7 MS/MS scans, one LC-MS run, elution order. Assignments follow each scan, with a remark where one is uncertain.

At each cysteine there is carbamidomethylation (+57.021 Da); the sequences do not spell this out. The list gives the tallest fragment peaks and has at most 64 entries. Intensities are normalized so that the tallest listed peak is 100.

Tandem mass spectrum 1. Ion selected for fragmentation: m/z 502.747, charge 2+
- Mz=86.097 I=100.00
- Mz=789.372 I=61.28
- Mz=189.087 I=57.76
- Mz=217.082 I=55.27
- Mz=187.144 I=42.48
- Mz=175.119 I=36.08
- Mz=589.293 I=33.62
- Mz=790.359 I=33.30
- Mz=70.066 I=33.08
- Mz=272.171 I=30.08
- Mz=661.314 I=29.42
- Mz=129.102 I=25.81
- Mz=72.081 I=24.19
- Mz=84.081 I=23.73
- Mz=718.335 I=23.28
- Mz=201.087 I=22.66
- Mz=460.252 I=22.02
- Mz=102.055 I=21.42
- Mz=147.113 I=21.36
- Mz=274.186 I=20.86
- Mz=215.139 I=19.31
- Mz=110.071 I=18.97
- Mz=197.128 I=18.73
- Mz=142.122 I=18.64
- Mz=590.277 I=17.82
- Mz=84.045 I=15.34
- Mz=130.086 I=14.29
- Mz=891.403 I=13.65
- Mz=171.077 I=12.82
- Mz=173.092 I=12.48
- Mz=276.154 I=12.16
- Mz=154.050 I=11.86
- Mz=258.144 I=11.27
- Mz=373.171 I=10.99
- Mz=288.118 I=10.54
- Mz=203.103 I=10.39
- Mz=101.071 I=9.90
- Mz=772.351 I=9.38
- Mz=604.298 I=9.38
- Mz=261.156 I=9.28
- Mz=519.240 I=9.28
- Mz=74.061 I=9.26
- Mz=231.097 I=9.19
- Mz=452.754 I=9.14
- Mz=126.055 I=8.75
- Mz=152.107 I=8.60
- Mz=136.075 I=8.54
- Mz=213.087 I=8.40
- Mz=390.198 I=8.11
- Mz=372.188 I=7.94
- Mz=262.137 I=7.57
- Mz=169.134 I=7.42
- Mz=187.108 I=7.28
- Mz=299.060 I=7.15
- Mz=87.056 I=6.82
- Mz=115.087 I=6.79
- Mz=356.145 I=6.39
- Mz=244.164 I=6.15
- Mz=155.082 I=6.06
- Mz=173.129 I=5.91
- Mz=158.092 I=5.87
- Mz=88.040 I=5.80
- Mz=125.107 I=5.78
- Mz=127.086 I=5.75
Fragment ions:
* 147.113 = y1
* 261.156 = y2
* 390.198 = y3
* 519.240 = y4
* 590.277 = y5
* 661.314 = y6
* 790.359 = y7
* 891.403 = y8
* 215.139 = b2
* 129.102 = y1-H2O
* 130.086 = y1-NH3
* 372.188 = y3-H2O
* 373.171 = y3-NH3
* 772.351 = y7-H2O
* 197.128 = b2-H2O
* 187.144 = a2
* 74.061 = immonium T
* 84.045 = immonium E-H2O
* 84.081 = immonium K-NH3
* 86.097 = immonium L/I
* 87.056 = immonium N
* 102.055 = immonium E
Candidates, best first:
- LTEAAEQ[+0.9840]NK - likely
- LTEAAEQN[+0.9840]K - long shot
Neutral mass: 1003.479 Da

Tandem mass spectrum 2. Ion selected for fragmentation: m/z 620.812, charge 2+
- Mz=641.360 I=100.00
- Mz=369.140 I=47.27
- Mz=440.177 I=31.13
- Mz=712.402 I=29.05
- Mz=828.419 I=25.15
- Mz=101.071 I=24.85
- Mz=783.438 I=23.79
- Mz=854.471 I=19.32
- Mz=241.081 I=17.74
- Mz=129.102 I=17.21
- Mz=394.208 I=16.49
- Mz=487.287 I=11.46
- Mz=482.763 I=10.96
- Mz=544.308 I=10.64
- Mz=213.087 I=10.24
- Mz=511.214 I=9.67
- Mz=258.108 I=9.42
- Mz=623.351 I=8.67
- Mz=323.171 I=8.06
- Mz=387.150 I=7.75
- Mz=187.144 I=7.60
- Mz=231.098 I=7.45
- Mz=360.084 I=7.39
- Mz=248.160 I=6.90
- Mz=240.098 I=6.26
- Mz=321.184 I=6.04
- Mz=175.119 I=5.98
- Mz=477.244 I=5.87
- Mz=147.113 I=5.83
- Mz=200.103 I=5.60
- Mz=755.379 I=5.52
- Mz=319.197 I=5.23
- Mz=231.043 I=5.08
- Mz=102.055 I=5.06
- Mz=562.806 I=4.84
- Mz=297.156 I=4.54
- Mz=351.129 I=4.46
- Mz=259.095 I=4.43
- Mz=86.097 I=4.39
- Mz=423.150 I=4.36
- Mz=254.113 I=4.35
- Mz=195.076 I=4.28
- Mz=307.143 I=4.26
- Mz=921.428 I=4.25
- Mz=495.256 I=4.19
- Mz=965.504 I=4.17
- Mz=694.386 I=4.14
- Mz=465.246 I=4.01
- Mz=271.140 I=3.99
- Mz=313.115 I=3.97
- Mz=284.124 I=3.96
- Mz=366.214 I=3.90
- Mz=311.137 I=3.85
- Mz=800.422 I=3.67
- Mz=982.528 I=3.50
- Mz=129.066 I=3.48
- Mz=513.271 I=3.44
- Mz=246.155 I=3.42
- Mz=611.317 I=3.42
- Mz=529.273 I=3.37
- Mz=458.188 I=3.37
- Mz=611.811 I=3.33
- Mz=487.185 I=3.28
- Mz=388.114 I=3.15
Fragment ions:
* 147.113 = y1
* 248.160 = y2
* 319.197 = y3
* 487.287 = y5
* 544.308 = y6
* 641.360 = y7
* 321.184 = y7(2+)
* 712.402 = y8
* 783.438 = y9
* 854.471 = y10
* 982.528 = y11
* 259.095 = b2
* 387.150 = b3
* 458.188 = b4
* 129.102 = y1-H2O
* 623.351 = y7-H2O
* 694.386 = y8-H2O
* 965.504 = y11-NH3
* 482.763 = y11-H2O(2+)
* 241.081 = b2-H2O
* 369.140 = b3-H2O
* 440.177 = b4-H2O
* 511.214 = b5-H2O
* 102.055 = a1
* 231.098 = a2
* 611.811 = precursor-H2O(2+)
* 200.103 = internal QA
* 240.098 = internal EQ-H2O
* 258.108 = internal EQ
* 271.140 = internal QAA
* 297.156 = internal AAPG
* 323.171 = internal APGP
* 394.208 = internal PGPAA
* 495.256 = internal PGPAAT
* 101.071 = immonium Q
Candidates, best first:
- Q[+0.9840]EQAAAPGPAATK - very likely
Modifications: deamidation on Q1
Elemental formula: C52H85N15O20
Theoretical neutral mass: 1239.6095 Da
Intensity explained: 76%
Neutral mass: 1239.609 Da
Residues whose order the peaks leave open: Q1-E2, P9-A10

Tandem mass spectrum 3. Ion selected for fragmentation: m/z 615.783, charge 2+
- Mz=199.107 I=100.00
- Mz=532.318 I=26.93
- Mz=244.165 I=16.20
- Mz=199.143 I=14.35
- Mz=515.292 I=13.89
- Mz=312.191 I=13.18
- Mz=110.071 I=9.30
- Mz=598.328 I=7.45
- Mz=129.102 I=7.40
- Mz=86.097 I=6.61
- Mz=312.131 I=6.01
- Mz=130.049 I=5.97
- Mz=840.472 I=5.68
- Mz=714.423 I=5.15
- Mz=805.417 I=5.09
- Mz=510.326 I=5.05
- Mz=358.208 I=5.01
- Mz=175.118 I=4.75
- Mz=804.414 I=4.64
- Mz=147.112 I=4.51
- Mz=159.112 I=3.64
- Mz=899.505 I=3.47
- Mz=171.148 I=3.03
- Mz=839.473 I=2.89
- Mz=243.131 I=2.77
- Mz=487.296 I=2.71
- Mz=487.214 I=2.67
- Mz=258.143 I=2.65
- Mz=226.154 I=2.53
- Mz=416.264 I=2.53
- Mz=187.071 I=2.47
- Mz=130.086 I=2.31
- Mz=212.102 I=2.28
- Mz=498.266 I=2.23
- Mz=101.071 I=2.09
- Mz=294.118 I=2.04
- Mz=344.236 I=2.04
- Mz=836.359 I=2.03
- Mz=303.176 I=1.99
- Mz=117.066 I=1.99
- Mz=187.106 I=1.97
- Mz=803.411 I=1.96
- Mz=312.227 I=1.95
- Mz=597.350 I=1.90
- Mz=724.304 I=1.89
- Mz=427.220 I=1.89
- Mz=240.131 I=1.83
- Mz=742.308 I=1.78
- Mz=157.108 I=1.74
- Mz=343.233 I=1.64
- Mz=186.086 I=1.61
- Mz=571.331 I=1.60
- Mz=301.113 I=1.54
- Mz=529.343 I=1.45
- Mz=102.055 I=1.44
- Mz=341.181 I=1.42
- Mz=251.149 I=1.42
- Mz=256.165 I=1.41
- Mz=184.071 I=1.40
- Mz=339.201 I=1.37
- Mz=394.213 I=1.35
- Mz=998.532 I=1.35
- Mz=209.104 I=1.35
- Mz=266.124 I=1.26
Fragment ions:
* 147.112 = y1
* 358.208 = y3
* 836.359 = y7
* 487.214 = y8(2+)
* 187.106 = b2
* 258.143 = b3
* 742.308 = b7
* 129.102 = y1-H2O
* 130.086 = y1-NH3
* 341.181 = y3-NH3
* 240.131 = b3-H2O
* 312.131 = b6-H2O(2+)
* 724.304 = b7-H2O
* 159.112 = a2
* 110.071 = immonium H
Candidates, best first:
- SVAHN[+0.9840]MTMPNK - likely
Neutral mass: 1229.551 Da

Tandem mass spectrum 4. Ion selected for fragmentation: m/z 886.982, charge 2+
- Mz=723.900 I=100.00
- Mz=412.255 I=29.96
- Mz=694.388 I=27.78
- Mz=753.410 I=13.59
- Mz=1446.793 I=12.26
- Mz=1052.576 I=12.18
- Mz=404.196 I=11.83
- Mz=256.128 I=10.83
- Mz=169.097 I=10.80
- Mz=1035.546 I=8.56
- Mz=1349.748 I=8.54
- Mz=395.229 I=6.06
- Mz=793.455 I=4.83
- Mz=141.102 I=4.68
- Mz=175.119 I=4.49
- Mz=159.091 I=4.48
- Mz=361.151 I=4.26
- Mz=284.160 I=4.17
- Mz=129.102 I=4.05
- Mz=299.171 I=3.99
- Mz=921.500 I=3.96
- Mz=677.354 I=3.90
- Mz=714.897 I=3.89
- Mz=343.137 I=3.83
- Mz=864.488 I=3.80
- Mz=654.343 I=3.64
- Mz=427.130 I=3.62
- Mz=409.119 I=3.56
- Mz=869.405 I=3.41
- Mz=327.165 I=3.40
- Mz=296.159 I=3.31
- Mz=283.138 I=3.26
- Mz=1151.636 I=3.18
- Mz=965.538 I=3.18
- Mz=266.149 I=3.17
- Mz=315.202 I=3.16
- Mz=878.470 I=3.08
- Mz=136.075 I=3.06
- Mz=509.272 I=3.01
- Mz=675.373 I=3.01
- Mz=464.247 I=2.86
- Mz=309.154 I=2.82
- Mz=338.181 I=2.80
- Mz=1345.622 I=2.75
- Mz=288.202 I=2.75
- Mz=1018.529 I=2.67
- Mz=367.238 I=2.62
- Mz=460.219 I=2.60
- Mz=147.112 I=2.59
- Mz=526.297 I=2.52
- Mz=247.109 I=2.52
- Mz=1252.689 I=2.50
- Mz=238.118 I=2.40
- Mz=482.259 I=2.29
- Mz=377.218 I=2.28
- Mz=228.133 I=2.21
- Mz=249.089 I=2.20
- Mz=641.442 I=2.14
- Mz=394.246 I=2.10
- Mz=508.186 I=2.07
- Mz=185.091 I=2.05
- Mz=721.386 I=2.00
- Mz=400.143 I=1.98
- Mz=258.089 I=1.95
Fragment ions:
* 147.112 = y1
* 315.202 = y3
* 412.255 = y4
* 526.297 = y5
* 694.388 = y7
* 793.455 = y8
* 864.488 = y9
* 965.538 = y10
* 1052.576 = y11
* 1151.636 = y12
* 1252.689 = y13
* 1349.748 = y14
* 675.373 = y14(2+)
* 1446.793 = y15
* 723.900 = y15(2+)
* 256.128 = b3
* 327.165 = b4
* 721.386 = b8
* 129.102 = y1-H2O
* 394.246 = y4-H2O
* 395.229 = y4-NH3
* 509.272 = y5-NH3
* 677.354 = y7-NH3
* 1035.546 = y11-NH3
* 714.897 = y15-H2O(2+)
* 238.118 = b3-H2O
* 309.154 = b4-H2O
* 228.133 = a3
* 299.171 = a4
* 878.470 = precursor-NH3(2+)
* 141.102 = internal AP-CO
* 169.097 = internal AP
* 266.149 = internal PAP
* 283.138 = internal PAN
* 296.159 = internal PPT
* 464.247 = internal PAPPT
* 482.259 = internal PPTVS
Candidates, best first:
- SAPAPPTVSTAVPANPPAK - near certain
Modifications: none
Elemental formula: C79H129N21O25
Theoretical neutral mass: 1771.9468 Da
Intensity explained: 75%
Neutral mass: 1771.949 Da
Cleavage: one end was not made by the enzyme
Residues whose order the peaks leave open: S1-P3, P13-A14, P17-A18

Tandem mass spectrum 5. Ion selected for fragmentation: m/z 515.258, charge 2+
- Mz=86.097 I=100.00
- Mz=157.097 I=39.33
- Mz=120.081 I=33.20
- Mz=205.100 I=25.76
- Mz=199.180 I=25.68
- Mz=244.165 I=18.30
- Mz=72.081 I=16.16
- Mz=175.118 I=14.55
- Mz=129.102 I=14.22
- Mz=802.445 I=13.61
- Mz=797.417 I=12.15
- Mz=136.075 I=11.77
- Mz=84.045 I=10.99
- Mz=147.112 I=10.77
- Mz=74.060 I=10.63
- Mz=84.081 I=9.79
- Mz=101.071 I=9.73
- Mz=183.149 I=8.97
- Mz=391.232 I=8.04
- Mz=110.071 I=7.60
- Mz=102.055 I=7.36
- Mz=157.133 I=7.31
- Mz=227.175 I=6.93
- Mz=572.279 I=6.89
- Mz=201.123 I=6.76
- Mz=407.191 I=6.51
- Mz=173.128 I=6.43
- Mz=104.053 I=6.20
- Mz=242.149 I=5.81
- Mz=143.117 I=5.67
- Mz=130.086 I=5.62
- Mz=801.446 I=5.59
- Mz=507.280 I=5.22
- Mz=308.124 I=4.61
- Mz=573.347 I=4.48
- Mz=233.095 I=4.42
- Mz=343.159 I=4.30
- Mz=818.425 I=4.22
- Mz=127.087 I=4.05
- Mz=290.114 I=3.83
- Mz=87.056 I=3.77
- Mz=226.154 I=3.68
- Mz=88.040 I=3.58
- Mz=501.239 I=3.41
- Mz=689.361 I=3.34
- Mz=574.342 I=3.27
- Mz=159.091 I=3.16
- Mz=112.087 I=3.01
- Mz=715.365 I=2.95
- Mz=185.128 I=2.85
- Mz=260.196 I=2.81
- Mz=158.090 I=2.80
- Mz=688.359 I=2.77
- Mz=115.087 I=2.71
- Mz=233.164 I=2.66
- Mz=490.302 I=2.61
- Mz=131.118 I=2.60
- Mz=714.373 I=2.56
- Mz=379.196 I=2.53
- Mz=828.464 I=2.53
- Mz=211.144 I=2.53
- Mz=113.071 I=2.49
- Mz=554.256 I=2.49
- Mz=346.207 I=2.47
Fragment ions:
* 147.112 = y1
* 244.165 = y2
* 391.232 = y3
* 490.302 = y4
* 797.417 = y7
* 233.095 = b2
* 290.114 = b3
* 129.102 = y1-H2O
* 130.086 = y1-NH3
* 226.154 = y2-H2O
* 74.060 = a1
* 205.100 = a2
* 308.124 = internal GSY
* 407.191 = internal GSYV
* 72.081 = immonium V
* 84.081 = immonium K-NH3
* 104.053 = immonium M
* 120.081 = immonium F
* 136.075 = immonium Y
Candidates, best first:
- TMGSYVFPK - very likely
Modifications: none
Elemental formula: C48H72N10O13S
Theoretical neutral mass: 1028.5001 Da
Intensity explained: 36%
Neutral mass: 1028.501 Da
Cleavage: one end was not made by the enzyme
Residues whose order the peaks leave open: T1-M2, S4-Y5

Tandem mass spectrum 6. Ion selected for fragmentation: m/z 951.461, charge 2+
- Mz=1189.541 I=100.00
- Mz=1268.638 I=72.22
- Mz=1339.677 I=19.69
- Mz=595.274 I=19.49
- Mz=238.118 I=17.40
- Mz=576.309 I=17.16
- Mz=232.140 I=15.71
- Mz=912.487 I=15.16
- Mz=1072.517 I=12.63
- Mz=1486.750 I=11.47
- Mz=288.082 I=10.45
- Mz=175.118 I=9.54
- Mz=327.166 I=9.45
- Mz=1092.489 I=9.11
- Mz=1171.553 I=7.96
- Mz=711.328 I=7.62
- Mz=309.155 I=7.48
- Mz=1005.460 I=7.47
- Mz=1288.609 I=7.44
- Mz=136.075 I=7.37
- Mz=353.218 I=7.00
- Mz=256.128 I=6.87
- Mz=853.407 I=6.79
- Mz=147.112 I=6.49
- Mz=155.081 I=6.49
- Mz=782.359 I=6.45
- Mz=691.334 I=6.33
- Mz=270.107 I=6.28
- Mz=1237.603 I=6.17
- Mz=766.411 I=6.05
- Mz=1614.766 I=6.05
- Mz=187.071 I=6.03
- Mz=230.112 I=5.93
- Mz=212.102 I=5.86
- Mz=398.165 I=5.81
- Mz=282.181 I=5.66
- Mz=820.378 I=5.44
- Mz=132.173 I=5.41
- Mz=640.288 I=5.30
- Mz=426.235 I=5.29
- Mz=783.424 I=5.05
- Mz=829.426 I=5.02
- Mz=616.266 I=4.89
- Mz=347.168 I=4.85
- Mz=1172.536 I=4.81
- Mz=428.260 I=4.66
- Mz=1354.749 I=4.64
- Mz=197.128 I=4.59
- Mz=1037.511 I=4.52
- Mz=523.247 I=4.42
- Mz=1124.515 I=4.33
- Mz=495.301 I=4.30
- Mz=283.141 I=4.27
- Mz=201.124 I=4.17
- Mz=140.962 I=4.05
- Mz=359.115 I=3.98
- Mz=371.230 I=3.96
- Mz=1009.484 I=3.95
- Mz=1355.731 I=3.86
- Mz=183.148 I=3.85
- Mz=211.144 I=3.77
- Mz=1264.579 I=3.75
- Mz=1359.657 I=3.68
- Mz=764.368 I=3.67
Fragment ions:
* 175.118 = y1
* 232.140 = y2
* 347.168 = y3
* 912.487 = y8
* 1072.517 = y9
* 1268.638 = y11
* 1339.677 = y12
* 1486.750 = y13
* 187.071 = b2
* 270.107 = b3-H2O
* 398.165 = b4-H2O
* 616.266 = b6-H2O
Candidates, best first:
- N[+0.9840]ATQFAPVCPQNIIDGR - near certain
Modifications: deamidation on N1
Elemental formula: C81H128N24O27S
Theoretical neutral mass: 1900.9101 Da
Intensity explained: 30%
Neutral mass: 1900.907 Da
Residues whose order the peaks leave open: N1-A2, T3-Q4, P7-V8, P10-I14

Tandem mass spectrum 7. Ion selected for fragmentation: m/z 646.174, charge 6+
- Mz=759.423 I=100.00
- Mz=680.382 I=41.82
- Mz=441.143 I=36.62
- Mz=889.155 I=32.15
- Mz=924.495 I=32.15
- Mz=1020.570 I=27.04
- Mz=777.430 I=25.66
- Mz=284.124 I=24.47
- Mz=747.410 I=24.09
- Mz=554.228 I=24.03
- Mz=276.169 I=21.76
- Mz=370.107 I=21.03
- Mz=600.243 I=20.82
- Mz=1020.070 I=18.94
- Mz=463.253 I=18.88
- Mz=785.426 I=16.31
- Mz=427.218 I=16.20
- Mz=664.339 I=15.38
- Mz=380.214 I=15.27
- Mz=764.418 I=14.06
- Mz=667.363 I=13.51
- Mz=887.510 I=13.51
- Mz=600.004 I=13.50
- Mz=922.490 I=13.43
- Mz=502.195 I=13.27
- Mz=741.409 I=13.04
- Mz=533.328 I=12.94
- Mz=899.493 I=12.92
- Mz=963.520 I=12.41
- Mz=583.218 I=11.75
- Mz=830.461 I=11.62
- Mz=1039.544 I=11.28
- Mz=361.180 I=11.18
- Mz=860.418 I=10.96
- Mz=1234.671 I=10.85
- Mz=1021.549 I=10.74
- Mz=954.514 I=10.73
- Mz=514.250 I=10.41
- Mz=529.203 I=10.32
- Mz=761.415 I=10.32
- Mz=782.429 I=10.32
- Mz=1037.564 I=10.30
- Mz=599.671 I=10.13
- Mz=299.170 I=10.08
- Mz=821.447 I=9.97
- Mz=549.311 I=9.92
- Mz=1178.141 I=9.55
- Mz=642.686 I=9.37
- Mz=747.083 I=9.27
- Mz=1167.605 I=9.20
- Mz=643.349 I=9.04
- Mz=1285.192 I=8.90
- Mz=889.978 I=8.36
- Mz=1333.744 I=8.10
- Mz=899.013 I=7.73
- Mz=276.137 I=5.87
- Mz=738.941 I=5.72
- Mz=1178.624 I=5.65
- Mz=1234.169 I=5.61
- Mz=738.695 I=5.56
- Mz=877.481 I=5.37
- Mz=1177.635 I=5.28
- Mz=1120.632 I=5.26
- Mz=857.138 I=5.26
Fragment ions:
* 533.328 = y5
* 759.423 = y7
* 380.214 = y7(2+)
* 887.510 = y8
* 830.461 = y14(2+)
* 899.013 = y15(2+)
* 599.671 = y15(3+)
* 963.520 = y16(2+)
* 642.686 = y16(3+)
* 1020.070 = y17(2+)
* 680.382 = y17(3+)
* 747.083 = y19(3+)
* 1177.635 = y20(2+)
* 785.426 = y20(3+)
* 1234.169 = y21(2+)
* 889.155 = y23(3+)
* 502.195 = b5
* 860.418 = b16(2+)
* 741.409 = y7-H2O
* 954.514 = y16-H2O(2+)
* 284.124 = internal PDA
* 299.170 = internal NAL
* 427.218 = internal PTID
* 514.250 = internal PTIDS
* 529.203 = internal PDAMN
* 600.243 = internal PDAMNA
* 600.004 = y15(3+) M+1
* 747.410 = y19(3+) M+1
* 1020.570 = y17(2+) M+1
* 1178.141 = y20(2+) M+1
* 1234.671 = y21(2+) M+1
Candidates, best first:
- MSPDAMNALFKPTIDSIIEHLRDLFQKPEVSTVK via the M+1 peak - likely
- MSPDAMN[+0.9840]ALFKPTIDSIIEHLRDLFQKPEVSTVK - long shot
- MSPDAMNALFKPTIDSIIEHLRDLFQ[+0.9840]KPEVSTVK - long shot
Neutral mass: 3871.000 Da (M+1 peak)

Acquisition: Sample species: Mus musculus. Recorded for this sample: genotype: wild type. Proteolysis: trypsin. How were the spectra acquired? On Q Exactive Plus, using HCD.